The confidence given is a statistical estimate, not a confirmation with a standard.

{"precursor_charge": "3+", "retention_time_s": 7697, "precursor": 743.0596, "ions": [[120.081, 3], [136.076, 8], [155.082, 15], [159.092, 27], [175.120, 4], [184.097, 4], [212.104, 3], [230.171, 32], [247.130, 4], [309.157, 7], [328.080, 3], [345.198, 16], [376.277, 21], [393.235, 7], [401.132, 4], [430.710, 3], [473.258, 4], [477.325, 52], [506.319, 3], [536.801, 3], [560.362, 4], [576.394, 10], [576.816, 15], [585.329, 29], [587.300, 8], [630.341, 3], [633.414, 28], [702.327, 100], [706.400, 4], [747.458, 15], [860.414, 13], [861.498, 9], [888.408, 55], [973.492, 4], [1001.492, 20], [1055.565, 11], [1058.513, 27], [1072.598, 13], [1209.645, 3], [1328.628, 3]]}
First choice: [TMT6plex]-DQNDWIGPPNNNGVTK[TMT6plex]
P(correct): 0.99
Mods: a TMT 6/10/11-plex tag on the N-terminus and a TMT 6/10/11-plex tag on K16; Formula: C91[13C]8H153N25[15N]2O31; Monoisotopic mass: 2226.1435 Da; Precursor mass error: +6.0 ppm; Backbone bonds with an ion: 14 of 15; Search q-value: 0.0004; Order not fixed by the main ion series: P9-N10
Marked peaks:
155.082: int. GP
159.092: imm W
212.104: int. PN
230.171: intact tag
309.157: int. PPN
345.198: b1
376.277: y1
473.258: b2
477.325: y2
536.801: y8^2
576.394: y3
576.816: y9-NH3^2
585.329: y9^2
587.300: b3
633.414: y4
702.327: b4
747.458: y5
860.414: a5
861.498: y6
888.408: b5
973.492: a6
1001.492: b6
1055.565: y8-NH3
1058.513: b7
1072.598: y8
1209.645: y10-NH3

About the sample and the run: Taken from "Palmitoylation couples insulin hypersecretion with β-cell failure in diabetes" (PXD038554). Sample origin: Mus musculus. Enzymatic digestion was performed using trypsin. Mass spectrometer used: Q Exactive HF.